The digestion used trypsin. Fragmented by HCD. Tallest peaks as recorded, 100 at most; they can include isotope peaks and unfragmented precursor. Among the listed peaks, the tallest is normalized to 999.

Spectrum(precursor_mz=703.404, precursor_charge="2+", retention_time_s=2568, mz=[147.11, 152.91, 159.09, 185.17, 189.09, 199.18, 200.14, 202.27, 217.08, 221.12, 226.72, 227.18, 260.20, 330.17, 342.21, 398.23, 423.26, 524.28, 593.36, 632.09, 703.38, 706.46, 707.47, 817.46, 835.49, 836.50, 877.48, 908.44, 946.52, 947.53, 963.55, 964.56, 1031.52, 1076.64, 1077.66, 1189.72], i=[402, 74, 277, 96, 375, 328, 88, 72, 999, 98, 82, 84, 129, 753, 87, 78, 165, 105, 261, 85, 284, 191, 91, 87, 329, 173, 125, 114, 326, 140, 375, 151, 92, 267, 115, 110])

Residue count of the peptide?
Residue count: 12.

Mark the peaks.
y1 +K 147.11 | y2 +L 260.20 | y3 +Y 423.26 | y5 +GL 593.36 | y6 +L 706.46 | y7 +E 835.49 | y8 +Q 963.55 | y9 +L 1076.64 | y10 +L 1189.72 | b2 +SE 217.08 | b3 +L 330.17 | y8-NH3 946.52 | a2 189.09 | int. LL-CO 199.18 | int. LL 227.18 | y7 M+1 836.50 | y8-NH3 M+1 947.53 | y8 M+1 964.56

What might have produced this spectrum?
SELLQELGLYLK, confident, 99%

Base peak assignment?
The signal at m/z 217.08 is annotated b2: the first 2 residues (SE), charge 1+.

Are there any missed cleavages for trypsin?
None present.

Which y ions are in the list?
y1, y2, y3, y5, y6, y7, y8, y9 and y10.

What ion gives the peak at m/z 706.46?
mz=706.46; ion=y6; description=the last 6 residues (LGLYLK), charge 1+